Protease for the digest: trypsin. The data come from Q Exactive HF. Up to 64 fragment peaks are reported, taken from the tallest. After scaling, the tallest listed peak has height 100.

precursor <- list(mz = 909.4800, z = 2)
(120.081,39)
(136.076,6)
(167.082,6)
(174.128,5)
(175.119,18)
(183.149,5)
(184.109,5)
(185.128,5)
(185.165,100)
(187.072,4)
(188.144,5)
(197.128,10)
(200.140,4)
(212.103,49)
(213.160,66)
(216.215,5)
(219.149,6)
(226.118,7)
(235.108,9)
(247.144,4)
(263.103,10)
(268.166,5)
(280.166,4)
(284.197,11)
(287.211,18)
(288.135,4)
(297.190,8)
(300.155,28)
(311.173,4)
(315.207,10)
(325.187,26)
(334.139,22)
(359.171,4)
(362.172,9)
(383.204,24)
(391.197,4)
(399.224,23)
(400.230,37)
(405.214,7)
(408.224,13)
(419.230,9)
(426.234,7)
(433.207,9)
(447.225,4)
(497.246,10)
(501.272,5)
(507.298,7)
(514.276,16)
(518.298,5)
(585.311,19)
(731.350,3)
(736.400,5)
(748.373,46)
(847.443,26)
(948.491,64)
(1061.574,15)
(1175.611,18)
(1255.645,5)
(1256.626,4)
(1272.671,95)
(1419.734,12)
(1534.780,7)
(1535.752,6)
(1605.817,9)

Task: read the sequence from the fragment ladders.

At charge 2+, a precursor m/z of 909.4800 gives a neutral mass of 1816.945 Da.

y ladder (C-terminus first), start = water + proton (19.018):
y1 175.119: +156.101 = R
y3 400.230: +225.111 = a gap (could be P + Q, in either order)
y4 514.276: +114.046 = N
y5 585.311: +71.035 = A
y6 748.373: +163.062 = Y
y7 847.443: +99.070 = V
y8 948.491: +101.048 = T
y9 1061.574: +113.083 = L/I
y10 1175.611: +114.037 = N
y11 1272.671: +97.060 = P
y12 1419.734: +147.063 = F
y? 1605.817: +186.083 = a gap (could be W, or A + D, or E + G, or S + V, in either order)
MH+ - last y ion: 212.14 = a gap (could be L/I + V, in either order)

b ladder (N-terminus first), start = proton (1.007):
b2 213.160: +212.153 = a gap (could be L/I + V, in either order)
b3 284.197: +71.037 = A
b4 399.224: +115.027 = D

Result: [gap 212.153]ADFPNLTVYAN[gap 225.111]R, incomplete where a mass is shown. Any L could be I.

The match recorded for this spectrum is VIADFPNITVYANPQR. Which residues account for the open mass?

212.153: VI, 212.152 by calculation
225.111: PQ, 225.111 by calculation
The peptide's calculated mass is 1816.947 Da.

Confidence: firm
Explained peaks: immonium F = 120.081 | immonium Y = 136.076 | y1 = 175.119 | int(PN-CO) = 184.109 | int(IA) = 185.128 | a2 = 185.165 | int(AD) = 187.072 | int(PN) = 212.103 | b2 = 213.160 | int(PQ) = 226.118 | int(YA) = 235.108 | int(DF) = 263.103 | b3 = 284.197 | int(IAD) = 300.155 | int(PNI) = 325.187 | int(ADF) = 334.139 | int(FPN) = 359.171 | y3-NH3 = 383.204 | b4 = 399.224 | y3 = 400.230 | int(PNIT) = 426.234 | int(IADF) = 447.225 | y4-NH3 = 497.246 | y4 = 514.276 | y5 = 585.311 | y6-NH3 = 731.350 | y6 = 748.373 | y7 = 847.443 | y8 = 948.491 | y9 = 1061.574 | y10 = 1175.611 | y11-NH3 = 1255.645 | y11 = 1272.671 | y12 = 1419.734 | y14 = 1605.817